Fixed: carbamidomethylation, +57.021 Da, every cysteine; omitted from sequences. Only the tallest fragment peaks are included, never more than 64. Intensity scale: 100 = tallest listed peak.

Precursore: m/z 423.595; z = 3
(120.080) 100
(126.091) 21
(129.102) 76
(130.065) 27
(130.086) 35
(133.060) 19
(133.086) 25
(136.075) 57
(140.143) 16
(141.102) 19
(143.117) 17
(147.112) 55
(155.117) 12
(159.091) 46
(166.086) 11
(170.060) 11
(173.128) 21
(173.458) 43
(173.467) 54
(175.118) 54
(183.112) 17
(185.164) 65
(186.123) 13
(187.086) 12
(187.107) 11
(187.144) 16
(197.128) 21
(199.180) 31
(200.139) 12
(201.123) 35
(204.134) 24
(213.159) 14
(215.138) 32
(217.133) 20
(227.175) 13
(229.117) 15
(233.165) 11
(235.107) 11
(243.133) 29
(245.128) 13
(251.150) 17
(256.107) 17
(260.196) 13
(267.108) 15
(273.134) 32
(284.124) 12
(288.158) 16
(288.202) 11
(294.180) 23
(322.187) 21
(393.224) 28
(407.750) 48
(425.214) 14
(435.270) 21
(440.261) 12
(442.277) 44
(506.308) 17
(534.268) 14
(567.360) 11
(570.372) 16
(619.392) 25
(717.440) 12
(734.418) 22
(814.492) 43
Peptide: VLELPFKPGLR
Certainty: very strong, 99%
Modified residues: none | Chemical formula: C61H101N15O14 | Calculated monoisotopic mass: 1267.7652 Da | Share of listed intensity explained: 25% | Bond coverage: 7 of 10 | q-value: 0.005 | Observed mass: 1267.763 Da
Peak annotations:
* 120.080 = imm. F
* 175.118 = y1
* 185.164 = a2
* 213.159 = b2
* 288.202 = y2
* 407.750 = y7^2+
* 442.277 = y4
* 570.372 = y5
* 717.440 = y6
* 814.492 = y7

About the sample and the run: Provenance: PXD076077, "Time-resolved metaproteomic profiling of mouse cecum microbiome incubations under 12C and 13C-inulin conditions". Cleaved with trypsin. Measured on Orbitrap Fusion (HCD).